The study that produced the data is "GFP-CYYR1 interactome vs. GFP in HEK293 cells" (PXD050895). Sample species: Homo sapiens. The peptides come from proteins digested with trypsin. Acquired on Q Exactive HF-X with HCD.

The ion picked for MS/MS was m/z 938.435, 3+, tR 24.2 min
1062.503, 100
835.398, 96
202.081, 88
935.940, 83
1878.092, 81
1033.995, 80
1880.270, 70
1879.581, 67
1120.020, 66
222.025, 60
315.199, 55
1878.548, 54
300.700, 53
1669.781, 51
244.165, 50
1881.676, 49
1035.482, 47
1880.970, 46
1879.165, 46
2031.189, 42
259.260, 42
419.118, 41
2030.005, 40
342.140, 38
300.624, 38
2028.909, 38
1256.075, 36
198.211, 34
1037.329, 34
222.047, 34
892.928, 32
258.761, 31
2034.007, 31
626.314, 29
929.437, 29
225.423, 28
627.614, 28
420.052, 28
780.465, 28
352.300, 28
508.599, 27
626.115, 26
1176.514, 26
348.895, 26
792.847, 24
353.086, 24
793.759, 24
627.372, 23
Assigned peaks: 244.165 [y2]; 315.199 [y3]; 780.465 [y7]; 1669.781 [y16]; 835.398 [y16^2]; 935.940 [y18^2]; 1033.995 [y20^2]; 1062.503 [y21^2]; 1120.020 [y22^2]; 1256.075 [y25^2]; 202.081 [b2]; 342.140 [b4-H2O]
ID: NSTGSQDGPVSNPSSSNSSQDSLHKAPK
Probability correct: 0.90
Other possibilities: none close
PTMs: none
Chemical formula: C112H181N37O48
Calculated mass: 2812.2860 Da
Bond coverage: 10 of 27
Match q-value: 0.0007
Protein match: Liprin-alpha-1 (PPFIA1, Q13136)
Position in protein: 772-799
Taxon: Homo sapiens
Measured neutral mass: 2812.283 Da
Residues the ladder does not order: N1-S2, G4-Q6, P9-V10, S11-N12, P13-D21, S22-K25, P27-K28